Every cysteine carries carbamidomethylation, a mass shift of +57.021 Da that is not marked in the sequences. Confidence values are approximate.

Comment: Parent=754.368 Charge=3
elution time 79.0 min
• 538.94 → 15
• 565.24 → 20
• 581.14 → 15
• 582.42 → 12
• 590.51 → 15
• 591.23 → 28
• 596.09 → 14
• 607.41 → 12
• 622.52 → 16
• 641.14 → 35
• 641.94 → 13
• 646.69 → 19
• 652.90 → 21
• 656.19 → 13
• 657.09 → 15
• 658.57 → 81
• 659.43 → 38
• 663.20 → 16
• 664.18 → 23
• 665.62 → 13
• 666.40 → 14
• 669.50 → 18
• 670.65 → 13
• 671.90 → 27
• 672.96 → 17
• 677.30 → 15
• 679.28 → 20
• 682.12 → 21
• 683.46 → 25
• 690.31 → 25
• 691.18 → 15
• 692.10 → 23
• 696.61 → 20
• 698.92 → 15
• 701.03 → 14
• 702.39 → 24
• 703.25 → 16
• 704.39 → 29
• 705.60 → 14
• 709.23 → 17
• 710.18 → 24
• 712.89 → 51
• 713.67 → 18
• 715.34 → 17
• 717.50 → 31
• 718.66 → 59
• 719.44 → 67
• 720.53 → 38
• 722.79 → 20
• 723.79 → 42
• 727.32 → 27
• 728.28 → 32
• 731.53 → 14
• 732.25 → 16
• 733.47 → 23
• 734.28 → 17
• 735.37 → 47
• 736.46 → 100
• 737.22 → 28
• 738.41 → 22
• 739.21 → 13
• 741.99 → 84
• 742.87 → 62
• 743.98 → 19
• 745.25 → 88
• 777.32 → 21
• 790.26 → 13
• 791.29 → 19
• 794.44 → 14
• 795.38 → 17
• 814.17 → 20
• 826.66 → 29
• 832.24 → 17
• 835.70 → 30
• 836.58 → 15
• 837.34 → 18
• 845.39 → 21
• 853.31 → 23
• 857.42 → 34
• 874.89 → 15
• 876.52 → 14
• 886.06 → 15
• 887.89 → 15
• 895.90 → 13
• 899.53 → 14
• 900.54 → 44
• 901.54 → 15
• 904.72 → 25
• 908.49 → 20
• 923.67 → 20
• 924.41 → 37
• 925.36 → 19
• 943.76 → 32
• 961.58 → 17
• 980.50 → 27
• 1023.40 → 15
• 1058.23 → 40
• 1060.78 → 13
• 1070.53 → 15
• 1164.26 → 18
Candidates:
1. ENEPIVYTYEVSFVESDIK, 90%
Modifications: none; Theoretical neutral mass: 2260.0787 Da; Matched intensity: 18%; Residues whose order the peaks leave open: E1-Y7, Y9-E10, D17-I18
Peak annotations: 591.23 = y5 | 658.57 = y11^2+ | 669.50 = b11^2+ | 690.31 = y6 | 691.18 = y6 13C | 712.89 = b12^2+ | 837.34 = y7 | 845.39 = b7 | 900.54 = b15^2+ | 924.41 = y8 | 925.36 = y8 13C | 943.76 = b16^2+ | 1023.40 = y9 | 1058.23 = b18^2+

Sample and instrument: Digestion protease: trypsin. The experiment used CID for fragmentation. Fragment m/z values are accurate only to about 0.5.